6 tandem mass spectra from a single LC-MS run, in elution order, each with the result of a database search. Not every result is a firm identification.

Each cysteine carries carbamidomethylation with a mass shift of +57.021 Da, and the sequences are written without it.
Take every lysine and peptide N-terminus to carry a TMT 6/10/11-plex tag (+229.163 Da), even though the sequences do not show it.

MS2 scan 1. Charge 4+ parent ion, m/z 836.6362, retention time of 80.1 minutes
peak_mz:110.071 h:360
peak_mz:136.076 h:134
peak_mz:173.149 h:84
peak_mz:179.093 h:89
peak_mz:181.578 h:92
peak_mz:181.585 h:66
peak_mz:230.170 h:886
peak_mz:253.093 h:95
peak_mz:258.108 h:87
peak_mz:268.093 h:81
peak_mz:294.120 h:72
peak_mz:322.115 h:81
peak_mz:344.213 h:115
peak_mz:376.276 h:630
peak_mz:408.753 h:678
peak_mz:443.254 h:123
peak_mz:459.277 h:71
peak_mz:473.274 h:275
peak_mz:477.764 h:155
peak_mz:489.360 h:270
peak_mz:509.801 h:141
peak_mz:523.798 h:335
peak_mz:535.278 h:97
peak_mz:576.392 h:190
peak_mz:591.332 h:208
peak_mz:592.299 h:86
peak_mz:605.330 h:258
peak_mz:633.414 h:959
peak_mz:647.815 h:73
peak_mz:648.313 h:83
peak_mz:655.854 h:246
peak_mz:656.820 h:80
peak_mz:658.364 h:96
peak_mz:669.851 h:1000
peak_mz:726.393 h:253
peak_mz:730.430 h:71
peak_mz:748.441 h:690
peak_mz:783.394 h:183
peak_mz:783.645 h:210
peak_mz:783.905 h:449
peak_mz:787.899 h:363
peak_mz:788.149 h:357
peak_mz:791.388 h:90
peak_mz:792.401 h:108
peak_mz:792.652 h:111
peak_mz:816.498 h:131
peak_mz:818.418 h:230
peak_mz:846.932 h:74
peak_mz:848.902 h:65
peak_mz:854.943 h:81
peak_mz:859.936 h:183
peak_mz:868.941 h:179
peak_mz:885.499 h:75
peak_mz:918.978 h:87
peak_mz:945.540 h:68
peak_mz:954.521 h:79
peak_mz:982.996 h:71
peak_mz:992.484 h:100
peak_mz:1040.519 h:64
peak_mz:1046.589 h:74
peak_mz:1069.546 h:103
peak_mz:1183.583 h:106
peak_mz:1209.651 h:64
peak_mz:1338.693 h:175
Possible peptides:
  NKDETYEIDS(ph)TVENDS(ph)HDGSLK 0.90
  NKDETYEIDST(ph)VENDS(ph)HDGSLK 0.05
Positional isomers that this scan does not fully resolve.
Modified residues: phosphorylation on S10 and phosphorylation on S16
Taxon: Plasmodium falciparum
Annotation for the leading candidate:
imm H 110.071
imm Y 136.076
whole tag 230.170
internal-HD 253.093
b1 344.213
y1 376.276
b3 2+ 408.753
y6 2+ 443.254
b4 2+ 473.274
y7-H3PO4 2+ 477.764
y2 489.360
b5 2+ 523.798
y8-H3PO4 2+ 535.278
y3 576.392
y9-H3PO4 2+ 592.299
b6 2+ 605.330
y4 633.414
y10-H3PO4 2+ 656.820
b7 2+ 669.851
b8 2+ 726.393
y5-H2O 730.430
y5 748.441
b9 2+ 783.905
b3 816.498
b10-H3PO4 2+ 818.418
b11-H3PO4 2+ 868.941
y6 885.499
b4 945.540
y7-H3PO4 954.521
b13-H3PO4 2+ 982.996
b5 1046.589
y8-H3PO4 1069.546
y9-H3PO4 1183.583
b6 1209.651
b7 1338.693

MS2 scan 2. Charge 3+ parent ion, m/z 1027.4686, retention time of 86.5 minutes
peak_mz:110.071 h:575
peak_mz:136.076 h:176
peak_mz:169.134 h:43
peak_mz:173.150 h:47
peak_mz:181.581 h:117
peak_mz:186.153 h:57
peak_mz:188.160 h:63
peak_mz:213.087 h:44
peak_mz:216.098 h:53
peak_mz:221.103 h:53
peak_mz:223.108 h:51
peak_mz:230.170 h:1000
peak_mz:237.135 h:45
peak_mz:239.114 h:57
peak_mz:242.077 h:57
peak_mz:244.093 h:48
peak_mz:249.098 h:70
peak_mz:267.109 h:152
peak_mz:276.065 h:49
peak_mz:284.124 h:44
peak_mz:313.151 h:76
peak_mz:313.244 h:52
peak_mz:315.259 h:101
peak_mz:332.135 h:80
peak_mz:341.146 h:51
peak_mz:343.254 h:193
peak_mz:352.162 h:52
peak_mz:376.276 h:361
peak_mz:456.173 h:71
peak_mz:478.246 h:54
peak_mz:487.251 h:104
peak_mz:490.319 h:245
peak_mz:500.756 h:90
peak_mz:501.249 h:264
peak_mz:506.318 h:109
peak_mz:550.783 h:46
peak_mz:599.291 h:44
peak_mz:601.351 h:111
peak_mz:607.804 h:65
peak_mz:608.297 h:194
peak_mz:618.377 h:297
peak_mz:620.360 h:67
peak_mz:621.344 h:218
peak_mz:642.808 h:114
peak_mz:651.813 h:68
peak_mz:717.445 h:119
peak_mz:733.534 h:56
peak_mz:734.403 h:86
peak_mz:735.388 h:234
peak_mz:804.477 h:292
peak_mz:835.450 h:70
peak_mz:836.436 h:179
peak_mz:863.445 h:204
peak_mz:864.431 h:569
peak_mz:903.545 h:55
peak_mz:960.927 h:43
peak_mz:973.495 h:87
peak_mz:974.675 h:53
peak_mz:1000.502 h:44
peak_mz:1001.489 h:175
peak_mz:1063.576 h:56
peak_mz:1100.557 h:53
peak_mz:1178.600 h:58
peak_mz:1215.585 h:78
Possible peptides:
  LYNNEHVDSY(ph)DSGVDCVSVQNK 0.45
  LYNNEHVDS(ph)YDSGVDCVSVQNK 0.25
  LYNNEHVDSYDS(ph)GVDCVSVQNK 0.20
Positional isomers that this scan does not fully resolve.
Taxon: Plasmodium falciparum
Annotation for the leading candidate:
imm H 110.071
imm Y 136.076
internal-NE-CO 216.098
whole tag 230.170
internal-HV 237.135
internal-EH-CO 239.114
internal-NE 244.093
internal-EH-H2O 249.098
internal-EH 267.109
internal-DC 276.065
a1 315.259
b1 343.254
internal-HVD 352.162
y1 376.276
y2 490.319
b6 2+ 500.756
b2 506.318
b8-NH3 2+ 599.291
y3-NH3 601.351
b8 2+ 607.804
y3 618.377
b3 620.360
b9-NH3 2+ 642.808
y4 717.445
b4 734.403
y5 804.477
a5 835.450
b5 863.445
y6 903.545
b6 1000.502
y7 1063.576
y8 1178.600

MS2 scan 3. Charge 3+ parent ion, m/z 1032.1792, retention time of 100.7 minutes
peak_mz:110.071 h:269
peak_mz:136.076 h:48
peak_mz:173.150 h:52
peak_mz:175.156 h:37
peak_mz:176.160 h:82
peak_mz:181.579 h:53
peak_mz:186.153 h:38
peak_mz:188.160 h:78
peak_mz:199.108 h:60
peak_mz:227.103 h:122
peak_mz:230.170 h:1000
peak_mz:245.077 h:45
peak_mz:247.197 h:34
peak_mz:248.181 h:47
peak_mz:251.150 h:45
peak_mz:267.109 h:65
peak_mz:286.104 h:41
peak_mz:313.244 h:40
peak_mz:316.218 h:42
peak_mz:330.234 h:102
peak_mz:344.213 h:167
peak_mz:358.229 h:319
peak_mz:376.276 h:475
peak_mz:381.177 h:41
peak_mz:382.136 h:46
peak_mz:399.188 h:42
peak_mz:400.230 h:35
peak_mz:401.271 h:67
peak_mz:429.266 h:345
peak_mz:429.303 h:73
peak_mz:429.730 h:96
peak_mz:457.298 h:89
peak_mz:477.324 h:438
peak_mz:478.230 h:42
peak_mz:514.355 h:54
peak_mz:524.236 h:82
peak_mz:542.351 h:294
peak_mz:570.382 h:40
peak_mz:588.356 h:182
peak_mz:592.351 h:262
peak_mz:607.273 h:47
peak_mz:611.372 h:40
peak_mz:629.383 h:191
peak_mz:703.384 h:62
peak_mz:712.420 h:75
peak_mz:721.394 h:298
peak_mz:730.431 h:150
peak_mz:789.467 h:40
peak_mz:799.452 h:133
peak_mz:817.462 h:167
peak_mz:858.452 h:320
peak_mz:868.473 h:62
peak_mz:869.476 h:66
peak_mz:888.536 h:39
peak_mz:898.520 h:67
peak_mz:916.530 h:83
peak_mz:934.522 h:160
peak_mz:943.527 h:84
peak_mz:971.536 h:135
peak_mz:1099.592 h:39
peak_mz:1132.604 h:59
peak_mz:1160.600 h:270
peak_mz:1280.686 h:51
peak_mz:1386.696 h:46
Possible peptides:
  QALSTSVDEPELS(ph)DTLQLHEDTK 0.55
  QALSTSVDEPELSDT(ph)LQLHEDTK 0.40
Positional isomers that this scan does not fully resolve.
Taxon: Plasmodium falciparum
Annotation for the leading candidate:
imm H 110.071
internal-EP-CO 199.108
internal-EP 227.103
whole tag 230.170
internal-DE 245.077
internal-LH 251.150
internal-HE 267.109
a1 330.234
b1 358.229
y1 376.276
internal-HED 382.136
a2 401.271
b2 429.266
y5 2+ 429.730
y2 477.324
a3 514.355
b3 542.351
y3 592.351
b4-H2O 611.372
b4 629.383
y4-H2O 703.384
b5-H2O 712.420
y4 721.394
b5 730.431
a6 789.467
b6-H2O 799.452
b6 817.462
y5 858.452
a7 888.536
b7-H2O 898.520
b7 916.530
y6 971.536
y7 1099.592
a9 1132.604
b9 1160.600
b11 1386.696

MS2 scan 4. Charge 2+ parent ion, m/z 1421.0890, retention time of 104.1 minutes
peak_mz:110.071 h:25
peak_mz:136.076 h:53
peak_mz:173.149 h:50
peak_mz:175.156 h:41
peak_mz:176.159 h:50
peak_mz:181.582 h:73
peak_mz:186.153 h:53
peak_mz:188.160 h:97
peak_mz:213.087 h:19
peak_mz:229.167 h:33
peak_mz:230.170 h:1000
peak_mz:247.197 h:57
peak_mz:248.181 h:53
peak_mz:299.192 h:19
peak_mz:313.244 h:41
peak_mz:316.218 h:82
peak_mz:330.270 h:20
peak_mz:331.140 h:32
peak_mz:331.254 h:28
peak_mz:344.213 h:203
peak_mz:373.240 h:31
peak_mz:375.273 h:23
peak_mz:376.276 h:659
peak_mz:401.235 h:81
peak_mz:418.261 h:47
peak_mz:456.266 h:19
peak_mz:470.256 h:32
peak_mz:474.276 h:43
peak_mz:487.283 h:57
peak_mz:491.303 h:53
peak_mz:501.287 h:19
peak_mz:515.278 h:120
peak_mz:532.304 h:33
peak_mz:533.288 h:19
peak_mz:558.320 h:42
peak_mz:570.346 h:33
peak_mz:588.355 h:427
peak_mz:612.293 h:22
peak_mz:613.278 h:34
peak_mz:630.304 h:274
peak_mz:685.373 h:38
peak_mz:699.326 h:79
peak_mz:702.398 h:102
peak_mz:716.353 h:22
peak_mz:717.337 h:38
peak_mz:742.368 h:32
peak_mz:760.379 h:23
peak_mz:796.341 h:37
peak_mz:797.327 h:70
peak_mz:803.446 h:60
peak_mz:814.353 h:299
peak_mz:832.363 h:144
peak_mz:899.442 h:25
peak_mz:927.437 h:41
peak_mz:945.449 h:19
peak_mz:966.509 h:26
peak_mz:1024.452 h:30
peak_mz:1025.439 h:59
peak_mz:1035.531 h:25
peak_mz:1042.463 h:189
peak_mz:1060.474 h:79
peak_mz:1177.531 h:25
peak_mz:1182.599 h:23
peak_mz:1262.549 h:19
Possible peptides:
  NGNDSDIDYGS(ph)NFS(ph)YTNPDK 0.50
  NGNDSDIDY(ph)GSNFS(ph)YTNPDK 0.45
Positional isomers that this scan does not fully resolve.
Taxon: Plasmodium falciparum
Annotation for the leading candidate:
imm Y 136.076
internal-PD 213.087
whole tag 230.170
a1 316.218
b1 344.213
a2 373.240
y1 376.276
b2 401.235
y2-NH3 474.276
a3 487.283
y2 491.303
b3 515.278
y3-H2O 570.346
y3 588.355
b4-H2O 612.293
b4-NH3 613.278
b4 630.304
y4-NH3 685.373
b5-H2O 699.326
y4 702.398
b5 717.337
y5 803.446
b6-H2O 814.353
b6 832.363
b7-H2O 927.437
b7 945.449
y6 966.509
y7-H3PO4 1035.531
b8-H2O 1042.463
b8 1060.474
y8-H3PO4 1182.599
b10-H2O 1262.549

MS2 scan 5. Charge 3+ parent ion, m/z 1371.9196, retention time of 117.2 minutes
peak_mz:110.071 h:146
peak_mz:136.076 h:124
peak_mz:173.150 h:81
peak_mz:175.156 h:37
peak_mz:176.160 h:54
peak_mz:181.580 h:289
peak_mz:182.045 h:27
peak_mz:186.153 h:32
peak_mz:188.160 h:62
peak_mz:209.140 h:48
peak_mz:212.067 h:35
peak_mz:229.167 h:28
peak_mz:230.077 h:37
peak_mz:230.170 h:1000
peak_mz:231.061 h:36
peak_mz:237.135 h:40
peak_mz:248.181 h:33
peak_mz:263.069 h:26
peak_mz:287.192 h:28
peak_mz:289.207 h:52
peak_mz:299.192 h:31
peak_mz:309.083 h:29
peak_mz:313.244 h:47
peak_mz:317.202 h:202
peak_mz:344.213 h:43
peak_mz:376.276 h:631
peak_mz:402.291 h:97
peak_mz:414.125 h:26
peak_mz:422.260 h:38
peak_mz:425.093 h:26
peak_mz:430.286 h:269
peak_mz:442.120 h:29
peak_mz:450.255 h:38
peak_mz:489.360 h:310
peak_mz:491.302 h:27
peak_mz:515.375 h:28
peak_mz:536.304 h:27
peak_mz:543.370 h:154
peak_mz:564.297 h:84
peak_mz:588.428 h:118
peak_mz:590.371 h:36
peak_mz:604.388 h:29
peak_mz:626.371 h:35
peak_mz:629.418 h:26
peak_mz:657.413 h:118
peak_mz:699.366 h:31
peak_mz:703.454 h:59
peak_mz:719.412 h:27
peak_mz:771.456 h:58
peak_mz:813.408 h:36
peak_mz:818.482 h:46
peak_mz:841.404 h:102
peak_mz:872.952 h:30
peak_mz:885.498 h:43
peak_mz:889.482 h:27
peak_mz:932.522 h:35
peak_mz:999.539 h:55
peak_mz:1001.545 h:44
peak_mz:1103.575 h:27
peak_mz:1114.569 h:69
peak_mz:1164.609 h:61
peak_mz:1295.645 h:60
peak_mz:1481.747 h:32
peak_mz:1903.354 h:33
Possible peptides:
  SIINNNNDNNNEDDDDNDM(ox)LSVMYS(ph)NDDVIK 0.99
Modified residues: oxidation on M19 and phosphorylation on S25
Taxon: Plasmodium falciparum
Annotation:
imm Y 136.076
internal-ND 230.077
whole tag 230.170
internal-DD 231.061
internal-DM(ox) 263.069
a1 289.207
b1 317.202
y1 376.276
a2 402.291
b2 430.286
y2 489.360
a3 515.375
b3 543.370
y3 588.428
a4 629.418
b4 657.413
y4 703.454
b5 771.456
y5 818.482
b6 885.498
y6 932.522
b7 999.539
y7-H3PO4 1001.545
b8 1114.569
y8-H3PO4 1164.609
y9-H3PO4 1295.645
y11-H3PO4 1481.747

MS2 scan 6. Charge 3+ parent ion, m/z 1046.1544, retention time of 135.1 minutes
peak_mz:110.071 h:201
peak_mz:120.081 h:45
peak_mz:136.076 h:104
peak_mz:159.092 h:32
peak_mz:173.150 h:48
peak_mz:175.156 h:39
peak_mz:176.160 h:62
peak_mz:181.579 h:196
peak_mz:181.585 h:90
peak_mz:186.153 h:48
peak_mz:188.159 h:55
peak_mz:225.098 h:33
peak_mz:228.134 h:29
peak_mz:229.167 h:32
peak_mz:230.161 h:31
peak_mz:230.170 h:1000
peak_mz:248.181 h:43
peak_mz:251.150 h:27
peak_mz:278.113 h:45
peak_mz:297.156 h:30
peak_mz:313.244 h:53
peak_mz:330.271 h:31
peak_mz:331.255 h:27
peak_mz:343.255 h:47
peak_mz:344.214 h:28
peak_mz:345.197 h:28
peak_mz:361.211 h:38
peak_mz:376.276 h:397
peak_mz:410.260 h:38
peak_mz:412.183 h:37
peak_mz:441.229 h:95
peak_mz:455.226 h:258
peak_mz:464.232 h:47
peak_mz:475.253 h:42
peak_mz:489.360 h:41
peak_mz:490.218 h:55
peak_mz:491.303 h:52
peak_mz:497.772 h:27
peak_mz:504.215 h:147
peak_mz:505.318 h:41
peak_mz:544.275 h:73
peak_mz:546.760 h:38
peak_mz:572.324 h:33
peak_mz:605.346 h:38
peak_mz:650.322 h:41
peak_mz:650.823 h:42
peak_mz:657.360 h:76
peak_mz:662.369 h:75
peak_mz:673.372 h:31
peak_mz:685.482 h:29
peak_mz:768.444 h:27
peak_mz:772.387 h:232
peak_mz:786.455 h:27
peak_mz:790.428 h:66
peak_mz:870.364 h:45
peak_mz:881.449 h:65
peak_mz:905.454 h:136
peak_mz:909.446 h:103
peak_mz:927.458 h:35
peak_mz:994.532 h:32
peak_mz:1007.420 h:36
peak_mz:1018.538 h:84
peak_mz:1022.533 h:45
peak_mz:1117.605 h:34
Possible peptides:
  MNS(ph)IDHIYNIDS(ph)LNVIDQGNDK 0.95
Modified residues: phosphorylation on S3 and phosphorylation on S12
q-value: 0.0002
Taxon: Plasmodium falciparum
Annotation:
imm H 110.071
imm Y 136.076
internal-NI 228.134
whole tag 230.170
internal-HI 251.150
internal-YN 278.113
b1 361.211
y1 376.276
b6-H3PO4 2+ 455.226
b2 475.253
y2 491.303
b6 2+ 504.215
b3-H3PO4 544.275
y3 605.346
b9-H3PO4 2+ 650.322
b9-H3PO4 2+ 13C 650.823
b4-H3PO4 657.360
y4 662.369
b5-H3PO4 772.387
y5 790.428
b5 870.364
y6 905.454
b6-H3PO4 909.446
b6 1007.420
y7 1018.538
b7-H3PO4 1022.533
y8 1117.605

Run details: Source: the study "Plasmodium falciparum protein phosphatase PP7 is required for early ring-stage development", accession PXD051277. Taxon: Plasmodium falciparum 3D7. Digestion was done with trypsin. For these measurements the instrument was Orbitrap Eclipse and fragmentation was done by HCD.